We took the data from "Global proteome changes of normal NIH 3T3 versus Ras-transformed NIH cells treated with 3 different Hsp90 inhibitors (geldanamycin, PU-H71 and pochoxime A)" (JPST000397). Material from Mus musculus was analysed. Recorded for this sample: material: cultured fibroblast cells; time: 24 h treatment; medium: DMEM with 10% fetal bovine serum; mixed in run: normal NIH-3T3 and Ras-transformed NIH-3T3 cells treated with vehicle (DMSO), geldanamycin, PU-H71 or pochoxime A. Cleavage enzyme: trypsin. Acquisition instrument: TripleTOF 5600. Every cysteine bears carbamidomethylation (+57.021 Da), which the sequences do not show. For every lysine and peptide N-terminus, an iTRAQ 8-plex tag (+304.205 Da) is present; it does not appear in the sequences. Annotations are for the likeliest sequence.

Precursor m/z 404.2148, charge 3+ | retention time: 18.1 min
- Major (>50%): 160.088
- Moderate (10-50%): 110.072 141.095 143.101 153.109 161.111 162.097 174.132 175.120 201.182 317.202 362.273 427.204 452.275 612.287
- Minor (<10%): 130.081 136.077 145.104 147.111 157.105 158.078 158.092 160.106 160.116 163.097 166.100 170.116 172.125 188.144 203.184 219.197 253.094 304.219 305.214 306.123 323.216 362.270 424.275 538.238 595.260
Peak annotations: 110.072 imm H, 452.275 b1, 175.120 y1, 612.287 y5, 427.204 y3, 158.092 y1-NH3, 305.214 whole tag, 595.260 y5-NH3, 538.238 y4-NH3
Potential peptides: {"FFGQHDR": "98%"}
Theoretical neutral mass: 1209.6198 Da | Mass error: +2.3 ppm | Intensity explained: 24% | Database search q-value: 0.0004 | Taxon: Mus musculus | Measured neutral mass: 1209.623 Da | Order not fixed by the main ion series: G3-Q4, H5-D6